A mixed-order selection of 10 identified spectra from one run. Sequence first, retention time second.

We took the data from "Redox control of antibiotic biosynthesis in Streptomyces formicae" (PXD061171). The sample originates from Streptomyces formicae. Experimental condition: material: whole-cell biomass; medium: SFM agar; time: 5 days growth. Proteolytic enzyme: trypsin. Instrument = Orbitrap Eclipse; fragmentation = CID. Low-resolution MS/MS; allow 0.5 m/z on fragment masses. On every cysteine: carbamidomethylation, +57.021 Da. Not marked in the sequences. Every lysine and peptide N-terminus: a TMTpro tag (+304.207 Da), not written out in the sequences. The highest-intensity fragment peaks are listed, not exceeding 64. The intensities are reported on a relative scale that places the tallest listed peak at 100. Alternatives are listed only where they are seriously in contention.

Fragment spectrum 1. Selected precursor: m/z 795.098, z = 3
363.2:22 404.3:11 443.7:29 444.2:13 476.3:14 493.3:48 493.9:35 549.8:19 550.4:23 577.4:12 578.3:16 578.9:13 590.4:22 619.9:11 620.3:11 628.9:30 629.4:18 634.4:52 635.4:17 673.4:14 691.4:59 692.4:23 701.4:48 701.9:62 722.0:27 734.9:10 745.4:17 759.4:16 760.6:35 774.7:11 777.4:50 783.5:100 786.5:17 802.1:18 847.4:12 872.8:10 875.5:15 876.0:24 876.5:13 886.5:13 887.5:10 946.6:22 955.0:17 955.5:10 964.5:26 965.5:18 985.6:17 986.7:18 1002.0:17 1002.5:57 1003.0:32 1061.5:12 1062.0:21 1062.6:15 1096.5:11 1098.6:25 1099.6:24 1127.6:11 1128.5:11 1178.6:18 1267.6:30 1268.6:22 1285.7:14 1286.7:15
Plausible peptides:
  VWPAQVLGTYCLGGTLTSR	near certain, 99%
Explained peaks: 363.2 is y3; 476.3 is y4; 577.4 is y5; 634.4 is y6; 691.4 is y7; 964.5 is y9; 1127.6 is y10; 1285.7 is y12; 404.3 is b1; 590.4 is b2; 886.5 is b5; 985.6 is b6; 493.3 is b6^2+; 1098.6 is b7; 628.9 is b9^2+; 876.0 is b13^2+; 955.0 is b15^2+; 1062.0 is b17^2+; 619.9 is b9-H2O^2+; 701.4 is b10-H2O^2+; 1002.0 is b16-H2O^2+; 635.4 is y6 isotope; 692.4 is y7 isotope; 965.5 is y9 isotope
Elution time: 97.1 minutes

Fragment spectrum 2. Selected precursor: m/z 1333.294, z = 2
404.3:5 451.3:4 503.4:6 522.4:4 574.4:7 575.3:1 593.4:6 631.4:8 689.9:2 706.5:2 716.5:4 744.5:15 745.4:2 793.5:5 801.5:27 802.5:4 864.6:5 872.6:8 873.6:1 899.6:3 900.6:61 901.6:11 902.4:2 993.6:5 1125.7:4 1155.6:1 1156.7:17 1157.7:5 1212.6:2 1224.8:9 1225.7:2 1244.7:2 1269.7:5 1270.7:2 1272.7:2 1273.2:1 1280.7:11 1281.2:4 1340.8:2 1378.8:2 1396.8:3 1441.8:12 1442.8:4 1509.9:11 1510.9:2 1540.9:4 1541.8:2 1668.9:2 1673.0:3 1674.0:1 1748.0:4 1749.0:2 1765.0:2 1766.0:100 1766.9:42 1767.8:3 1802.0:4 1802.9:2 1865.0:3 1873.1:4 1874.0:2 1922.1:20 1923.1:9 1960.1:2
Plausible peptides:
  VVAGIGVPQVTAIYEASLAAK	near certain, 99%
Explained peaks: 451.3 is y1; 522.4 is y2; 593.4 is y3; 706.5 is y4; 793.5 is y5; 864.6 is y6; 993.6 is y7; 1156.7 is y8; 1269.7 is y9; 1340.8 is y10; 1441.8 is y11; 1540.9 is y12; 1766.0 is y14; 1865.0 is y15; 1922.1 is y16; 404.3 is b1; 503.4 is b2; 574.4 is b3; 631.4 is b4; 744.5 is b5; 801.5 is b6; 900.6 is b7; 1125.7 is b9; 1224.8 is b10; 1396.8 is b12; 1509.9 is b13; 1673.0 is b14; 1802.0 is b15; 1873.1 is b16; 1960.1 is b17; 1748.0 is y14-H2O; 716.5 is a5; 872.6 is a7; 745.4 is b5 isotope; 802.5 is b6 isotope; 901.6 is b7 isotope; 1157.7 is y8 isotope; 1225.7 is b10 isotope; 1270.7 is y9 isotope; 1442.8 is y11 isotope; 1510.9 is b13 isotope; 1541.8 is y12 isotope; 1674.0 is b14 isotope; 1766.9 is y14 isotope; 1802.9 is b15 isotope; 1874.0 is b16 isotope; 1923.1 is y16 isotope
Elution time: 100.9 minutes

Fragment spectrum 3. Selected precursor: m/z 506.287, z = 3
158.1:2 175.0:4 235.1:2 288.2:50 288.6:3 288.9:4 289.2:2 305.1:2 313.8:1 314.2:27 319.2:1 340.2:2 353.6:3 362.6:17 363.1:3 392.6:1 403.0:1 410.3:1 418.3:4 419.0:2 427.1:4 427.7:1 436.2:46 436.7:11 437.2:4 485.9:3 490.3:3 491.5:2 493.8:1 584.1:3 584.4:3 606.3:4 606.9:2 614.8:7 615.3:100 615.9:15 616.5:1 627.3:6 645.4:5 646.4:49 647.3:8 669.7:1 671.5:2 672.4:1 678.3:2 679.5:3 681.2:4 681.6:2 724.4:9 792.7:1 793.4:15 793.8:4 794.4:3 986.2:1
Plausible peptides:
  ILDFPHSDLR	near certain, 99%
Explained peaks: 175.0 is y1; 288.2 is y2; 490.3 is y4; 627.3 is y5; 314.2 is y5^2+; 724.4 is y6; 362.6 is y6^2+; 436.2 is y7^2+; 418.3 is b1; 646.4 is b3; 793.4 is b4; 615.3 is b8^2+; 158.1 is y1-NH3; 606.3 is b8-H2O^2+; 647.3 is b3 isotope
Elution time: 75.7 minutes

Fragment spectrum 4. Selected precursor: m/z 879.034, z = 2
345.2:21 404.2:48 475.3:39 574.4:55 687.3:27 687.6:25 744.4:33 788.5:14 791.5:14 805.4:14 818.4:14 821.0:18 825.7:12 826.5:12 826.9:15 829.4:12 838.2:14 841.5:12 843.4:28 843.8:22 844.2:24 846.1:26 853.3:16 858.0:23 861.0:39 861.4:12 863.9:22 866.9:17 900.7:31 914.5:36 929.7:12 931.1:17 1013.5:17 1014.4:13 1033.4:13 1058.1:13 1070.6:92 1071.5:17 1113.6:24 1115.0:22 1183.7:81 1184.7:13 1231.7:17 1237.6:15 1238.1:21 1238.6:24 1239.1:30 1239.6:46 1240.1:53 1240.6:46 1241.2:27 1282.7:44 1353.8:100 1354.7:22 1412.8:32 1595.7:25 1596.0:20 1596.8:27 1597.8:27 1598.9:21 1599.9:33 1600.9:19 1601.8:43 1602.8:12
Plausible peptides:
  VAVLGVGNVALDVAR	near certain, 99%
Explained peaks: 345.2 is y3; 914.5 is y9; 1013.5 is y10; 1070.6 is y11; 1183.7 is y12; 1282.7 is y13; 1353.8 is y14; 404.2 is b1; 475.3 is b2; 574.4 is b3; 687.3 is b4; 744.4 is b5; 843.4 is b6; 900.7 is b7; 1113.6 is b9; 1412.8 is b12; 825.7 is b6-H2O; 1014.4 is y10 isotope; 1071.5 is y11 isotope; 1354.7 is y14 isotope
Elution time: 88.9 minutes

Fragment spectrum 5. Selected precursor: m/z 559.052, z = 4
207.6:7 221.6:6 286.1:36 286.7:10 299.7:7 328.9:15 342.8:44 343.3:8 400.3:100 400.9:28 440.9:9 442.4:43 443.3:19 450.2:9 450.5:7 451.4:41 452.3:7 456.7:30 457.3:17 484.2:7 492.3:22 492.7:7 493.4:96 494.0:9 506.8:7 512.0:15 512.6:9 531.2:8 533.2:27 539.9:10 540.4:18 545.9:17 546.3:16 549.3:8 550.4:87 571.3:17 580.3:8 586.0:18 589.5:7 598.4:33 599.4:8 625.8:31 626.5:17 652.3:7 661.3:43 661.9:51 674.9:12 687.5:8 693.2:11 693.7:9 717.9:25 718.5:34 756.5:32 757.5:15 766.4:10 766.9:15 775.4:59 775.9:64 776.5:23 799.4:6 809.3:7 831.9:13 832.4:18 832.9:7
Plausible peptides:
  HELDLANNHEGTFK	near certain, 99%
Explained peaks: 451.4 is y1; 598.4 is y2; 299.7 is y2^2+; 756.5 is y4; 625.8 is y8^2+; 661.3 is y9^2+; 717.9 is y10^2+; 775.9 is y11^2+; 832.4 is y12^2+; 442.4 is b1; 221.6 is b1^2+; 571.3 is b2; 286.1 is b2^2+; 342.8 is b3^2+; 799.4 is b4; 400.3 is b4^2+; 456.7 is b5^2+; 492.3 is b6^2+; 674.9 is b9^2+; 493.4 is b10^3+; 546.3 is b12^3+; 580.3 is y2-H2O; 452.3 is y1 isotope; 599.4 is y2 isotope; 757.5 is y4 isotope
Elution time: 58.2 minutes

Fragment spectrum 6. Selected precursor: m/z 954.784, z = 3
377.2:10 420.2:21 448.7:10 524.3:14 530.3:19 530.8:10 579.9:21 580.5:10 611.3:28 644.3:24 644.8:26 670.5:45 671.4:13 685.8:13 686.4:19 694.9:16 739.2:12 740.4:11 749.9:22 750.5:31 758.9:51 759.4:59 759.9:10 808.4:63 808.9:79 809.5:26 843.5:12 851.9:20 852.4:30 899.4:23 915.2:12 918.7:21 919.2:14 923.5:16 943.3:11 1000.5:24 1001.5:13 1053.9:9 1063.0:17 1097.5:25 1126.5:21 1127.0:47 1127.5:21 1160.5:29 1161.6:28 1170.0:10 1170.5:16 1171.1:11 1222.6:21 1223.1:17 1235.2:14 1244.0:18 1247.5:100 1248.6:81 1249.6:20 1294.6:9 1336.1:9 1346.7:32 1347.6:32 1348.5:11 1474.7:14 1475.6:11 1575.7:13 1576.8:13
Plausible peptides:
  DIHPEYVETQVSCTCGASFTTR	near certain, 99%
Explained peaks: 377.2 is y3; 524.3 is y4; 611.3 is y5; 899.4 is y8; 1000.5 is y9; 1160.5 is y10; 1247.5 is y11; 1346.7 is y12; 1474.7 is y13; 1575.7 is y14; 420.2 is b1; 670.5 is b3; 448.7 is b5^2+; 530.3 is b6^2+; 579.9 is b7^2+; 644.3 is b8^2+; 694.9 is b9^2+; 758.9 is b10^2+; 808.9 is b11^2+; 852.4 is b12^2+; 1127.0 is b17^2+; 1170.5 is b18^2+; 1294.6 is b20^2+; 671.4 is b3 isotope; 1001.5 is y9 isotope; 1248.6 is y11 isotope; 1347.6 is y12 isotope; 1475.6 is y13 isotope; 1576.8 is y14 isotope
Elution time: 64.0 minutes

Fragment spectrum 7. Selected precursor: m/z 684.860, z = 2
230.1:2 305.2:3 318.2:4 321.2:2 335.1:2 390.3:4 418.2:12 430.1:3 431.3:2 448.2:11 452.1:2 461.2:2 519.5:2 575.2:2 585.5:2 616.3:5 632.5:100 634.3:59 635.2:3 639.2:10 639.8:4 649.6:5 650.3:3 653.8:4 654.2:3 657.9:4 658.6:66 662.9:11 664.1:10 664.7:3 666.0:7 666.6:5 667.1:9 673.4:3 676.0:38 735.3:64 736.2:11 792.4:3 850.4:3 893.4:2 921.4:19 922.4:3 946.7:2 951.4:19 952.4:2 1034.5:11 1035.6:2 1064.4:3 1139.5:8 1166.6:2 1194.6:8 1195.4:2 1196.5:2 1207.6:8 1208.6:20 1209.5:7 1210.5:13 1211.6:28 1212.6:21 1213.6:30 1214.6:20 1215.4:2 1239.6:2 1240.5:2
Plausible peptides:
  LTDGTEICR	near certain, 99%
Explained peaks: 335.1 is y2; 448.2 is y3; 735.3 is y6; 850.4 is y7; 951.4 is y8; 418.2 is b1; 634.3 is b3; 792.4 is b5; 921.4 is b6; 1034.5 is b7; 1194.6 is b8; 318.2 is y2-NH3; 616.3 is b3-H2O; 673.4 is b4-H2O; 390.3 is a1; 1166.6 is a8; 676.0 is precursor-H2O^2+; 635.2 is b3 isotope; 736.2 is y6 isotope; 922.4 is b6 isotope; 952.4 is y8 isotope; 1035.6 is b7 isotope; 1195.4 is b8 isotope
Elution time: 53.3 minutes

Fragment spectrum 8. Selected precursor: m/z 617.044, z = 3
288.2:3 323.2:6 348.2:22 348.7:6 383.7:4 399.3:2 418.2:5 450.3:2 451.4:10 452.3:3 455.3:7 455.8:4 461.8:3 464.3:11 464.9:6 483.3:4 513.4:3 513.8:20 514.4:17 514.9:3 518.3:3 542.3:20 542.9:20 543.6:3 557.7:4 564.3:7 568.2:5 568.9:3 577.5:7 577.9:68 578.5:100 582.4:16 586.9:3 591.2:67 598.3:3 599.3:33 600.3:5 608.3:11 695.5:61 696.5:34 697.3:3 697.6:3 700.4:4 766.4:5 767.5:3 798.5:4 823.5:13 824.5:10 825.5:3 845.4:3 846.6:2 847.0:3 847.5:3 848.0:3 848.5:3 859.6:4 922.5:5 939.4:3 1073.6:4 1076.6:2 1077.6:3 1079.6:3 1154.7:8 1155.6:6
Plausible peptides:
  HTIGTIVGAPFK	near certain, 99%
Explained peaks: 451.4 is y1; 695.5 is y3; 766.4 is y4; 383.7 is y4^2+; 823.5 is y5; 922.5 is y6; 461.8 is y6^2+; 464.3 is b6^2+; 513.8 is b7^2+; 542.3 is b8^2+; 1154.7 is b9; 577.9 is b9^2+; 348.2 is y3^2+ or b4-H2O^2+; 452.3 is y1 isotope; 696.5 is y3 isotope; 767.5 is y4 isotope; 1155.6 is b9 isotope
Elution time: 74.5 minutes

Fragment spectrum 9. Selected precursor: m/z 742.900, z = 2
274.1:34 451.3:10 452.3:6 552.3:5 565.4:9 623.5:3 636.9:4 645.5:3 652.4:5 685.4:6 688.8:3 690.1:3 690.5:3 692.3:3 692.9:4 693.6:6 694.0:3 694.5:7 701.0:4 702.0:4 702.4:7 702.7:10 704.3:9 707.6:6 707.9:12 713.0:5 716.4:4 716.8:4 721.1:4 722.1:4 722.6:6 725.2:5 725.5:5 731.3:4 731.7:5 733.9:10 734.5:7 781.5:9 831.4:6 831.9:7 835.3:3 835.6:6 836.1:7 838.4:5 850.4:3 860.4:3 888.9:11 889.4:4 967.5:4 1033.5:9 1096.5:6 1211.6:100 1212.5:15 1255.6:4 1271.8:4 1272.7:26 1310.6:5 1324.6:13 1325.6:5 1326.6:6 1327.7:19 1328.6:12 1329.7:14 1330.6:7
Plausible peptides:
  FSLESVEDVR	near certain, 99%
Explained peaks: 274.1 is y2; 704.3 is y6; 1033.5 is y9; 452.3 is b1; 652.4 is b3; 781.5 is b4; 967.5 is b6; 1096.5 is b7; 1211.6 is b8; 1310.6 is b9; 850.4 is b5-H2O; 733.9 is precursor-H2O^2+; 1212.5 is b8 isotope
Elution time: 77.3 minutes

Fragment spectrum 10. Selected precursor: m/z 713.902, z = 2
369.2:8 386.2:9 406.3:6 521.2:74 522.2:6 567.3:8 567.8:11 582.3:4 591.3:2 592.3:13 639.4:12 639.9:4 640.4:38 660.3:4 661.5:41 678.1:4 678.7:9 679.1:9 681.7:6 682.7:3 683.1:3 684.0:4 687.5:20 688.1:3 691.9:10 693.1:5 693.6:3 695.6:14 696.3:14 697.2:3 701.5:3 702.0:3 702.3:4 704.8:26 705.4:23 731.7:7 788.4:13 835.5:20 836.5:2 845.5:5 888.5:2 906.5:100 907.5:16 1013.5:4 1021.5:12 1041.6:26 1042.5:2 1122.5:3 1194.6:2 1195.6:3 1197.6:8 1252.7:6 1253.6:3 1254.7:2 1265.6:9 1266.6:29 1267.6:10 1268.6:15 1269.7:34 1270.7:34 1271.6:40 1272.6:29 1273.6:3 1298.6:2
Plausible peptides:
  TDAPVGPVPNR	near certain, 99%
Explained peaks: 386.2 is y3; 582.3 is y5; 639.4 is y6; 835.5 is y8; 906.5 is y9; 1021.5 is y10; 406.3 is b1; 521.2 is b2; 592.3 is b3; 788.4 is b5; 845.5 is b6; 1041.6 is b8; 1252.7 is b10; 369.2 is y3-NH3; 888.5 is y9-H2O; 704.8 is precursor-H2O^2+; 522.2 is b2 isotope; 836.5 is y8 isotope; 907.5 is y9 isotope; 1042.5 is b8 isotope; 1253.6 is b10 isotope
Elution time: 47.4 minutes